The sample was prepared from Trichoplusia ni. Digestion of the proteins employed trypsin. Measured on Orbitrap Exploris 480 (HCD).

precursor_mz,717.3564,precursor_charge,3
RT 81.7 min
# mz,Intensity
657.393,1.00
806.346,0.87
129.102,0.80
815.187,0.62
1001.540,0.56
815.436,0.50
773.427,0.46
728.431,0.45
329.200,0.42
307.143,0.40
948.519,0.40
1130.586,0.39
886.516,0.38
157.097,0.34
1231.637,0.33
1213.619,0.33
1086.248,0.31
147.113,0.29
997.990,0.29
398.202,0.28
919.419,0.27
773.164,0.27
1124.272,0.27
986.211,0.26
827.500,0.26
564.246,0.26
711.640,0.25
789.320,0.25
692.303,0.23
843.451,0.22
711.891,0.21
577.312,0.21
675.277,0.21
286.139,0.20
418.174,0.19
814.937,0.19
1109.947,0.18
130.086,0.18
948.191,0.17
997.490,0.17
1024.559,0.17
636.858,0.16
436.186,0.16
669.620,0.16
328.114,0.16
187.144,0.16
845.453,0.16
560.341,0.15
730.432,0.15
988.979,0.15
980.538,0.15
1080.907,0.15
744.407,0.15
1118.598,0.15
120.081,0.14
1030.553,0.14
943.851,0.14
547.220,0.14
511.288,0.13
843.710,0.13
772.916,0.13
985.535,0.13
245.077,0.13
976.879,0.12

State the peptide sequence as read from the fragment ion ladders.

The precursor at m/z 717.3564, charge 3+, has a neutral mass of 2149.047 Da.

From a start of water plus a proton (19.018), the y ions read from the C-terminal end:
y1 147.113: +128.095 = K
y2 307.143: +160.030 = C(+57.02)
y3 436.186: +129.043 = E
y4 564.246: +128.060 = Q
y5 692.303: +128.057 = Q
y6 806.346: +114.043 = N
MH+ minus the last y ion: 1343.71 = a gap (residues unknown)

Reading from the N-terminal end, the b series starts at a proton (1.007):
b(n) 157.097: +156.090 = perhaps R, or G + V (order unknown)
b(n) 577.312: +420.215 = a gap (residues unknown)
b(n) 773.427: +196.115 = perhaps P + V (order unknown)
b(n) 886.516: +113.089 = L/I
b(n) 1001.540: +115.024 = D
b(n) 1130.586: +129.046 = E
b(n) 1231.637: +101.051 = T

Given the precursor mass, the b ion at 1231.637 and the y ion at 806.346 break bonds that are 113.08 apart: L/I

Combined: [gap 156.090][gap 420.215][gap 196.115]LDETLNQQEC[Carbamidomethyl]K. These steps give only the mass of each gap. L = Leu or Ile.

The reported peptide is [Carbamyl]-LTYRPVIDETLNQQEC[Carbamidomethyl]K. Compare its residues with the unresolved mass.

156.090: [Carbamyl]-L, 156.090 by calculation
420.215: TYR, 420.212 by calculation
196.115: PV, 196.121 by calculation
Whole peptide: calculated 2149.047 Da, measured 2149.047.

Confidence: 0.85
Fragment matches: 806.346 -> y6, 129.102 -> a1, 1001.540 -> b8, 773.427 -> b6, 307.143 -> y2, 1130.586 -> b9, 886.516 -> b7, 157.097 -> b1, 1231.637 -> b10, 1213.619 -> b10-H2O, 147.113 -> y1, 997.990 -> y16(2+) 13C, 564.246 -> y4, 789.320 -> y6-NH3, 692.303 -> y5, 577.312 -> b4, 675.277 -> y5-NH3, 418.174 -> y3-H2O, 130.086 -> y1-NH3, 997.490 -> y16(2+), 436.186 -> y3, 988.979 -> y16-NH3(2+), 547.220 -> y4-NH3, 245.077 -> internal DE